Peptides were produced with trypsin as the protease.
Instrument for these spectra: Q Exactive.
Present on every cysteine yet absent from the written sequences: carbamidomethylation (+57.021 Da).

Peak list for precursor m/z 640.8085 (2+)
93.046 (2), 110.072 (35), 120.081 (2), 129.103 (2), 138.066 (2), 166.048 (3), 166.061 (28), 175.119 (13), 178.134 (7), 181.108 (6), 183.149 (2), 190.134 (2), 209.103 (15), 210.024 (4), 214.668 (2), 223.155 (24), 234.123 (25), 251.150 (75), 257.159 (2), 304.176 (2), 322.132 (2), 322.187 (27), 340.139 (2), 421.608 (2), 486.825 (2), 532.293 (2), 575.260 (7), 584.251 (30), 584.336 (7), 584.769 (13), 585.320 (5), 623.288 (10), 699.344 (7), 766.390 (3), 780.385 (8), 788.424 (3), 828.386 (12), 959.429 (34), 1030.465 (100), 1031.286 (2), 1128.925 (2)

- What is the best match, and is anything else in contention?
  LHAMEDYFVR
ID confidence: very strong, 99%

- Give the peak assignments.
  imm H at 110.072, imm F at 120.081, y1 at 175.119, int. HA-CO at 181.108, int. HA at 209.103, a2 at 223.155, b2 at 251.150, y2-NH3 at 257.159, b3-H2O at 304.176, b3 at 322.187, y9-H2O 2+ at 575.260, y5 at 699.344, y6 at 828.386, y7 at 959.429, y8 at 1030.465

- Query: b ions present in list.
  b2 and b3.

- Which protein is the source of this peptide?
  Uncharacterized protein (ECC02_002258, A0A7J6YD64, Trypanosoma cruzi), residues 256 to 265 (shared; other genes: 1).

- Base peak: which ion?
  The ion y8 accounts for m/z 1030.465: the last 8 residues (AMEDYFVR), charge 1+.

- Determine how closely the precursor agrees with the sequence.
  We calculate m/z 640.8082, so the error is +0.4 ppm.